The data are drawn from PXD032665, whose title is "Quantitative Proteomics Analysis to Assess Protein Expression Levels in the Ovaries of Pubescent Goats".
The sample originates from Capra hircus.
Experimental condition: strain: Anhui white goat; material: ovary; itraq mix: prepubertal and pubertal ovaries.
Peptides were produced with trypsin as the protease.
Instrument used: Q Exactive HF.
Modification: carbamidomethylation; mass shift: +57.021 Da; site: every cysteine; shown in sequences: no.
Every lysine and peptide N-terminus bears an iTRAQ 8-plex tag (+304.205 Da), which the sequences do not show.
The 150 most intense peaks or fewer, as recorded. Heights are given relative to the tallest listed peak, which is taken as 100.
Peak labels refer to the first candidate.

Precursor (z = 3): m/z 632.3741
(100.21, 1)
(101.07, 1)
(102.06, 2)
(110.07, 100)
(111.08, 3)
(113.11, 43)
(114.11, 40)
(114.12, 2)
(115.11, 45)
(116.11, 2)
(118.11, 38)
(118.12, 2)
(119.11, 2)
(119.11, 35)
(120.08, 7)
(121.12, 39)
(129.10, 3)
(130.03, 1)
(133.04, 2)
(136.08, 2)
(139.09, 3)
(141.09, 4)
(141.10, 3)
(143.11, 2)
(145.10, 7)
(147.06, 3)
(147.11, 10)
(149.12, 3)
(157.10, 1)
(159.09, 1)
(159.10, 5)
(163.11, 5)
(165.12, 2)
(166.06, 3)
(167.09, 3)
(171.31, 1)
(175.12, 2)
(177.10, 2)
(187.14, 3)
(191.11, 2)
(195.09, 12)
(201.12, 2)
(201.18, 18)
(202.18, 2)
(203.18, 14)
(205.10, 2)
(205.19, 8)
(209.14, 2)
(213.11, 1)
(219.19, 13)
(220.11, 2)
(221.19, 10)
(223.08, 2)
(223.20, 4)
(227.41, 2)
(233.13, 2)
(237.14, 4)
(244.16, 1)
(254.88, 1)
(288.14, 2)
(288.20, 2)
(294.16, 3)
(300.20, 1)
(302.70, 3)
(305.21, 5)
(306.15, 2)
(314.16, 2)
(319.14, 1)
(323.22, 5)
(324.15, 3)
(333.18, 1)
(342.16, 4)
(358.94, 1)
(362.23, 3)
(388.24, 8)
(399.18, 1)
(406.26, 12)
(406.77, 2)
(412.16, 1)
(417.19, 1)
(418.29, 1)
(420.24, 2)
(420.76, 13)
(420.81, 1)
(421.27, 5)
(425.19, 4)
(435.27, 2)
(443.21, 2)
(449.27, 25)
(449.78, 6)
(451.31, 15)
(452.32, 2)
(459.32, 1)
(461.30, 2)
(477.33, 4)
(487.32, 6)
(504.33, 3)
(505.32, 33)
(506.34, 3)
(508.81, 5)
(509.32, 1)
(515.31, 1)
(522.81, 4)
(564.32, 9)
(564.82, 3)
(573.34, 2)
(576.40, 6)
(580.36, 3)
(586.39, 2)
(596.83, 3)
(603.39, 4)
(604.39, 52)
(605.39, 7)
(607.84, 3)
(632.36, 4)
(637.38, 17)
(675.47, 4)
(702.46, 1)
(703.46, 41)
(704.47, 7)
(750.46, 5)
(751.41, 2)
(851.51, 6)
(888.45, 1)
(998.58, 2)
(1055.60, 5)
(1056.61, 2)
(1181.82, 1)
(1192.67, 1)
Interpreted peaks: 451.31 y(1) +K | 580.36 y(2) +E | 637.38 y(3) +G | 750.46 y(4) +L | 851.51 y(5) +T | 998.58 y(6) +F | 1055.60 y(7) +G | 596.83 y(8)^2+ +H | 406.26 b(1) +T | 505.32 b(2) +V | 604.39 b(3) +V | 703.46 b(4) +V | 420.76 b(5)^2+ +H | 449.27 b(6)^2+ +G | 522.81 b(7)^2+ +F | 487.32 b(2)-18 | 586.39 b(3)-18 | 564.32 b(8)-18^2+ | 477.33 a(2) | 576.40 a(3) | 675.47 a(4) | 167.09 internal HG-28 | 195.09 internal HG | 205.10 internal GF | 209.14 internal VH-28 | 237.14 internal VH | 294.16 internal VHG | 342.16 internal HGF | 102.06 E immonium | 110.07 H immonium | 305.21 whole tag | 113.11 reporter | 114.11 reporter | 114.12 reporter | 115.11 reporter | 116.11 reporter | 118.11 reporter | 118.12 reporter | 119.11 reporter | 119.11 reporter | 121.12 reporter | 111.08 H immonium isotope | 421.27 b(5)^2+ isotope | 449.78 b(6)^2+ isotope | 452.32 y(1) isotope | 564.82 b(8)-18^2+ isotope | 605.39 b(3) isotope | 704.47 b(4) isotope | 1056.61 y(7) isotope
Hits: {"TVVVHGFTLGEK": "99%"}
Modified residues: only the fixed ones
Molecular formula: C73[13C]14H143N21[15N]2O23
Intensity explained: 73%
Bonds covered: 11 of 11
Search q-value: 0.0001
Precursor neutral mass: 1894.100 Da